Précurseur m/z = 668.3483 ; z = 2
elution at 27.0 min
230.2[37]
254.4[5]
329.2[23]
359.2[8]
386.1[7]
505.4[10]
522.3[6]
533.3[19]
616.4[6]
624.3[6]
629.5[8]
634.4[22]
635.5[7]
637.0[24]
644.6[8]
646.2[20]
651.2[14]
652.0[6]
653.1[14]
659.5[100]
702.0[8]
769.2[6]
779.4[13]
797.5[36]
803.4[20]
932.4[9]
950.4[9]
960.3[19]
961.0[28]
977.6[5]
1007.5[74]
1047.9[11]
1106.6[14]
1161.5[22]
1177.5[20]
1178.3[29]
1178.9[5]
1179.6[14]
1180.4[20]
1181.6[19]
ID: (+229.16)-VGFTYYSNR (prob. 0.99)
Molecular formula: C59[13C]4H91N14[15N]O17
Theoretical neutral mass: 1334.6822 Da
Cleavages seen: 6 of 8
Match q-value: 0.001
Observed mass: 1334.682 Da
Cleavage: one end was not made by the enzyme
Fragment assignments:
- b1, 329.2
- y3-NH3, 359.2
- a3, 505.4
- y4-NH3, 522.3
- b3, 533.3
- b4-H2O, 616.4
- b4, 634.4
- b4 isotope, 635.5
- prec-H2O^2+, 659.5
- b5-H2O, 779.4
- b5, 797.5
- y6, 803.4
- y7-H2O, 932.4
- y7, 950.4
- y8, 1007.5
- b8, 1161.5

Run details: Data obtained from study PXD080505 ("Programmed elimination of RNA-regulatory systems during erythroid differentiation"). Organisms in this study: Homo sapiens and Mus musculus. Conditions of this sample: material: sorted blood reticulocytes; method: TMT multiplexed, SPS-MS3 with FAIMS; fraction: BPRP fraction 01. The peptides result from digestion with trypsin. Fragmentation technique: CID. Fragments were measured at unit resolution, so match them within 0.5 m/z.